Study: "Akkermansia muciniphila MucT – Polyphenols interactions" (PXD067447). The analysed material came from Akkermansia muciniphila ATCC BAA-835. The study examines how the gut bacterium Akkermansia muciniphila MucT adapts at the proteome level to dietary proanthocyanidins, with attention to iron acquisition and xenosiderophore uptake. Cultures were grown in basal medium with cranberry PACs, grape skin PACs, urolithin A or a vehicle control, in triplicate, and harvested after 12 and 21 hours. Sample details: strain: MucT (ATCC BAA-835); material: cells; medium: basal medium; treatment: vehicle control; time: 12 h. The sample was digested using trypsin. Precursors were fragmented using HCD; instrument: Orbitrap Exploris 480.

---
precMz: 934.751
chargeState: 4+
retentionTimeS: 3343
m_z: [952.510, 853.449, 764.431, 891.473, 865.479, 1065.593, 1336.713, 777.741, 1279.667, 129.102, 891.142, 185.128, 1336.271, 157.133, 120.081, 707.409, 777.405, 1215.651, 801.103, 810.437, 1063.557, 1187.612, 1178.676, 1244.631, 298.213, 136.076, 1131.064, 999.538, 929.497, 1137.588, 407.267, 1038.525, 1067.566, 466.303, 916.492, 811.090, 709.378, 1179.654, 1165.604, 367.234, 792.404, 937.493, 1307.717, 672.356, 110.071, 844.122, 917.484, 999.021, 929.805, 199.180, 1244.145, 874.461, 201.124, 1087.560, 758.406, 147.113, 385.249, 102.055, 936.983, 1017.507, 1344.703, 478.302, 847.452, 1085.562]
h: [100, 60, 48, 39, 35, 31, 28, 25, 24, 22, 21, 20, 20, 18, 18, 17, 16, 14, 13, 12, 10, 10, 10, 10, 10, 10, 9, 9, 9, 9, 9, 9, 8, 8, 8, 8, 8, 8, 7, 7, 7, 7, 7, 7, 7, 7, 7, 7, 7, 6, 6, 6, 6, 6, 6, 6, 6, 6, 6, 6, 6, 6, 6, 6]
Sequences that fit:
- ALISVSDKTGLEEFAKGLHEFGVELISTGGTAAFLK | almost certain, 99%
PTMs: none
Calculated monoisotopic mass: 3734.9771 Da
Share of listed intensity explained: 70%
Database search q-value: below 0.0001
Observed mass: 3734.975 Da
What each peak is:
m/z 147.11: y1 +K
m/z 407.27: y3 +FL
m/z 478.30: y4 +A
m/z 707.41: y7 +GTA
m/z 764.43: y8 +G
m/z 865.48: y9 +T
m/z 952.51: y10 +S
m/z 1065.59: y11 +I
m/z 1178.68: y12 +L
m/z 1307.72: y13 +E
m/z 185.13: b2 +AL
m/z 298.21: b3 +I
m/z 385.25: b4 +S
m/z 672.36: b13++
m/z 1063.56: b20++
m/z 709.38: b20+++
m/z 758.41: b21+++ +F
m/z 1165.60: b22++ +G
m/z 777.41: b22+++
m/z 810.44: b23+++ +V
m/z 1279.67: b24++ +E
m/z 853.45: b24+++
m/z 891.14: b25+++ +L
m/z 129.10: y1-H2O
m/z 367.23: b4-H2O
m/z 466.30: b5-H2O
m/z 157.13: a2
m/z 201.12: int. IS
m/z 102.06: immonium E
m/z 110.07: immonium H
m/z 120.08: immonium F
m/z 777.74: b22+++ 13C
m/z 891.47: b25+++ 13C